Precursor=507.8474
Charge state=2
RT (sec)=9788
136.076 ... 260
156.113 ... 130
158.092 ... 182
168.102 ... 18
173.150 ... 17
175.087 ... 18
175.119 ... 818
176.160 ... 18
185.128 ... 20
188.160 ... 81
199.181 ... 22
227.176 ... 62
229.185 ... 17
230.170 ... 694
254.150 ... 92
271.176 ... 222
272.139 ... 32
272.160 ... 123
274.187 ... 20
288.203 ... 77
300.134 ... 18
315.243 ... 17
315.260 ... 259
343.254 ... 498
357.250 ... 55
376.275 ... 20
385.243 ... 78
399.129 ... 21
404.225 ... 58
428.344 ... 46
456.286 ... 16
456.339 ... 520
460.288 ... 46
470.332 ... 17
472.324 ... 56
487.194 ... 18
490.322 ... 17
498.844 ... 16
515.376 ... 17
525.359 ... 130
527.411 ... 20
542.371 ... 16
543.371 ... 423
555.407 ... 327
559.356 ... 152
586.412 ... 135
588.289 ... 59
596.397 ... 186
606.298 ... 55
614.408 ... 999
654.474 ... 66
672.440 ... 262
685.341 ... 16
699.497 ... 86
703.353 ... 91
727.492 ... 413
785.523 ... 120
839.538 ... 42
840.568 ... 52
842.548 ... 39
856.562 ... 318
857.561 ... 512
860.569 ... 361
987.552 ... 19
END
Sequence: (tmt)-LLSALIR
Confidence in the match: tentative
Alternatives: (tmt)-LLSAILR, speculative; (tmt)-ILSAILR, speculative; (tmt)-IISAILR, speculative
These differ only by I and L, which have the same mass.
Neutral mass: 1013.680 Da
Interpreted peaks for the first candidate:
158.092	y(1)-NH3
175.119	y(1)
185.128	internal AL
199.181	internal LI-CO
227.176	internal LI
230.170	whole tag
254.150	internal LSA-H2O
271.176	y(2)-NH3
272.160	internal LSA
288.203	y(2)
315.260	a(1)
343.254	b(1)
385.243	internal LSAL
428.344	a(2)
456.339	b(2)
472.324	y(4)
498.844	parent-H2O^2+
515.376	a(3)
525.359	b(3)-H2O
543.371	b(3)
559.356	y(5)
586.412	a(4)
596.397	b(4)-H2O
614.408	b(4)
672.440	y(6)
699.497	a(5)
727.492	b(5)
840.568	b(6)

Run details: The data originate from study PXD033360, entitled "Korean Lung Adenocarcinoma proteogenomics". Sample organism: Homo sapiens. Recorded for this sample: material: lung tissue; clinical group: never-smoker lung adenocarcinoma without EGFR or ALK alteration; extract: tryptic peptides, high-pH reversed-phase fraction, global proteome; fraction: 10. Protease for the digest: trypsin. Recorded with HCD fragmentation (instrument: Q Exactive).